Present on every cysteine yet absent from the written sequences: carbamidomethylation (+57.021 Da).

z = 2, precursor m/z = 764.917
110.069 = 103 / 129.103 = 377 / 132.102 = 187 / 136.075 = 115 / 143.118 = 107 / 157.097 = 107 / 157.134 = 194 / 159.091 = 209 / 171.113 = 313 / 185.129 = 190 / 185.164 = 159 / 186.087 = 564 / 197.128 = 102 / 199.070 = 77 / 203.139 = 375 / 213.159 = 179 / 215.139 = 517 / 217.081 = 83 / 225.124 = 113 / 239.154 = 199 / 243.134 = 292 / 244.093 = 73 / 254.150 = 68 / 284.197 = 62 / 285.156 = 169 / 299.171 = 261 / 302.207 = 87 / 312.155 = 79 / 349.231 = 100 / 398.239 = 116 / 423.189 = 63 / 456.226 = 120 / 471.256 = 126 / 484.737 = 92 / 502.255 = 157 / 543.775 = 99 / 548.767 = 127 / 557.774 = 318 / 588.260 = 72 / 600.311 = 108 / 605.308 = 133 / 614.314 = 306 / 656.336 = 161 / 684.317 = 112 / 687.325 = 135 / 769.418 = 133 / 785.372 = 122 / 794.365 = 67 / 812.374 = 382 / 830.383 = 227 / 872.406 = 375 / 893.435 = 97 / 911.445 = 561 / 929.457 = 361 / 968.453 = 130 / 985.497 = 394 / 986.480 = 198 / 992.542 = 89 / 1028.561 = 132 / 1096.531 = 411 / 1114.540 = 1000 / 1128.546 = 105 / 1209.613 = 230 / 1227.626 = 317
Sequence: ELSEKDGAVGQLVAL, near certain, 99%
PTMs: none
Formula: C66H113N17O24
Monoisotopic mass: 1527.8144 Da
Matched intensity: 72%
Protein's organism: Sordaria macrospora
Neutral mass: 1527.819 Da
Cleavage: one end was not made by the enzyme
Residues whose order the peaks leave open: E1-L2, S3-A8
Peak annotations:
110.069 = 103 <n/a> / 129.103 = 377 <internal VG-28> / 132.102 = 187 <y1> / 136.075 = 115 <n/a> / 143.118 = 107 <internal AV-28> / 157.097 = 107 <internal VG> / 157.134 = 194 <n/a> / 159.091 = 209 <n/a> / 171.113 = 313 <internal AV> / 185.129 = 190 <y2-18> / 185.164 = 159 <internal LV-28> / 186.087 = 564 <internal GQ> / 197.128 = 102 <n/a> / 199.070 = 77 <internal SE-18> / 203.139 = 375 <y2> / 213.159 = 179 <internal LV> / 215.139 = 517 <a2> / 217.081 = 83 <internal SE> / 225.124 = 113 <b2-18> / 239.154 = 199 <n/a> / 243.134 = 292 <b2> / 244.093 = 73 <internal DGA> / 254.150 = 68 <n/a> / 284.197 = 62 <y3-18> / 285.156 = 169 <internal VGQ> / 299.171 = 261 <internal GQL> / 302.207 = 87 <y3> / 312.155 = 79 <b3-18> / 349.231 = 100 <n/a> / 398.239 = 116 <internal VGQL> / 423.189 = 63 <n/a> / 456.226 = 120 <b9-18^2> / 471.256 = 126 <n/a> / 484.737 = 92 <b10-18^2> / 502.255 = 157 <n/a> / 543.775 = 99 <n/a> / 548.767 = 127 <b11-18^2> / 557.774 = 318 <b11^2> / 588.260 = 72 <n/a> / 600.311 = 108 <n/a> / 605.308 = 133 <b12-18^2> / 614.314 = 306 <b12^2> / 656.336 = 161 <n/a> / 684.317 = 112 <b6-18> / 687.325 = 135 <n/a> / 769.418 = 133 <n/a> / 785.372 = 122 <n/a> / 794.365 = 67 <n/a> / 812.374 = 382 <b8-18> / 830.383 = 227 <b8> / 872.406 = 375 <n/a> / 893.435 = 97 <n/a> / 911.445 = 561 <b9-18> / 929.457 = 361 <b9> / 968.453 = 130 <n/a> / 985.497 = 394 <n/a> / 986.480 = 198 <b10> / 992.542 = 89 <n/a> / 1028.561 = 132 <n/a> / 1096.531 = 411 <b11-18> / 1114.540 = 1000 <b11> / 1128.546 = 105 <n/a> / 1209.613 = 230 <b12-18> / 1227.626 = 317 <b12>

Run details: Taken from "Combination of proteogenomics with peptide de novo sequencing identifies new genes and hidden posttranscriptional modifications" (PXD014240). The analysed material came from Sordaria macrospora. Digestion: trypsin.